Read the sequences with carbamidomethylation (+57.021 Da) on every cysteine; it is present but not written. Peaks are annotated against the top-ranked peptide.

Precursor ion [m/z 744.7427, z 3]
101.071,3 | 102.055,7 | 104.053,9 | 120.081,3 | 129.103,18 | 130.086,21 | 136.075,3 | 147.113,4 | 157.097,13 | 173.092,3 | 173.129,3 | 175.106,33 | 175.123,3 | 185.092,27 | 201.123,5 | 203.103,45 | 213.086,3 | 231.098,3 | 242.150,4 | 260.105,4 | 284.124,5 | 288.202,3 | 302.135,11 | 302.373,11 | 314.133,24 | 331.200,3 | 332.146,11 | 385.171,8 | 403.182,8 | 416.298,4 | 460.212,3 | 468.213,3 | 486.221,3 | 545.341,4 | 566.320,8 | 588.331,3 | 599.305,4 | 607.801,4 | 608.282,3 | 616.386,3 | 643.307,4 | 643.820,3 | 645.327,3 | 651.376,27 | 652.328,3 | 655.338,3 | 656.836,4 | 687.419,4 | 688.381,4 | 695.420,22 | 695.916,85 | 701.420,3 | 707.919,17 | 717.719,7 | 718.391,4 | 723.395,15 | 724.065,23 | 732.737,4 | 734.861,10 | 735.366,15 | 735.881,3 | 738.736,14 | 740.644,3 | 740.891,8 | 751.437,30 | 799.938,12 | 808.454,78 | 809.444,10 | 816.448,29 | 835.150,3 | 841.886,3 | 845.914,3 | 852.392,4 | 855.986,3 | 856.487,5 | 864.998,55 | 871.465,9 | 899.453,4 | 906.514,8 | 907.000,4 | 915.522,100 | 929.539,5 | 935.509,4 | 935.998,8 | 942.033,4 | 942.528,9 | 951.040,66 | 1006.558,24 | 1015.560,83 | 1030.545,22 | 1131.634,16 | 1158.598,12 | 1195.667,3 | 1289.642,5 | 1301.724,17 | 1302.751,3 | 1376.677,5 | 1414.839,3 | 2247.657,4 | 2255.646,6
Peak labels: E immonium (102.055), int. AT (173.092), int. SL-CO (173.129), a2+ (175.106), b2-H2O+ (185.092), int. SL (201.123), b2+ (203.103), int. TE-H2O (213.086), int. TE (231.098), int. TEA-H2O (284.124), y2+ (288.202), int. TEA (302.135), b3-H2O+ (314.133), b3+ (332.146), b4-H2O+ (385.171), b4+ (403.182), y3+ (416.298), b5-H2O+ (486.221), y4+ (545.341), y9++ (566.320), b6-H2O+ (599.305), y11++ (651.376), y12++ (707.919), prec-H2O+++ (738.736), y13++ (751.437), y14-NH3++ (799.938), y14++ (808.454), y15-H2O++ (855.986), y15-NH3++ (856.487), y15++ (864.998), y16-H2O++ (906.514), y16-NH3++ (907.000), y16++ (915.522), y17-H2O++ (942.033), y17-NH3++ (942.528), y17++ (951.040), y18-H2O++ (1006.558), y18++ (1015.560), y9+ (1131.634), y12+ (1414.839)
Sequence: TTEATLNSLGISEELKEKLR
Reliability: firm
Molecular formula: C95H166N26O35 | Calculated monoisotopic mass: 2231.2009 Da | Precursor error: +2.4 ppm | Share of listed intensity explained: 60% | Cleavages seen: 12 of 19 | Protein match: Tyrosine-protein kinase receptor UFO (AXL, P30530) | Protein positions: 508-527 | Taxon: Homo sapiens | Stretches of unproven order: G10-I11, S12-K16, L19-R20

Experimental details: The biological source of the sample is Homo sapiens. Sample conditions: material: cultured breast cancer cells. Enzyme: trypsin. Fragmentation was done with HCD.